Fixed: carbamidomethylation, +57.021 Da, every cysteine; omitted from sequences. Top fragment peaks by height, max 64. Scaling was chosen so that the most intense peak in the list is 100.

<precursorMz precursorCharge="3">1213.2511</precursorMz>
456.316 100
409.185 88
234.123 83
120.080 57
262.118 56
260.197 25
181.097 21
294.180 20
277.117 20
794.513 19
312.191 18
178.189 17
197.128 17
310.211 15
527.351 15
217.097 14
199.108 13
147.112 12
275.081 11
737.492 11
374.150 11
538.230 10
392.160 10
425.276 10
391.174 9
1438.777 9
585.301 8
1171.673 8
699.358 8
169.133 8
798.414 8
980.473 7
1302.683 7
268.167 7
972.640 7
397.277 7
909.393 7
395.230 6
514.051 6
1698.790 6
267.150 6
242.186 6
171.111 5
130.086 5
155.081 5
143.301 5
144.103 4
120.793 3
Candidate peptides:
  NFFEPTLLCNVTQDM(+15.99)LCTHEETFGPLAPVIK - probable
Molecular formula: C162H249N39O50S3 | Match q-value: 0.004 | Precursor neutral mass: 3636.731 Da
Annotation:
120.08: F immonium
130.09: y(1)-NH3
147.11: y(1)
155.08: GP internal
169.13: PV-CO internal
171.11: PT-CO internal
181.10: PT-H2O internal
197.13: PV internal
199.11: PT internal
234.12: a(2)
242.19: y(2)-H2O
260.20: y(2)
262.12: b(2)
268.17: GPL internal
275.08: CN internal
277.12: FE internal
294.18: PTL-H2O internal
310.21: PVI internal
312.19: PTL internal
374.15: CNV internal
391.17: b(3)-H2O
392.16: b(3)-NH3
409.19: b(3)
425.28: PTLL internal
456.32: y(4)
527.35: y(5)
538.23: b(4)
585.30: PTLLC internal
737.49: y(7)
794.51: y(8)
1171.67: y(11)

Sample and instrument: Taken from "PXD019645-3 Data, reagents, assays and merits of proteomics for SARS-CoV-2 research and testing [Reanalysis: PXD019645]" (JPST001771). Recorded for this sample: material: cells. For digestion, trypsin was used. Mass spectrometer used: Orbitrap Fusion Lumos.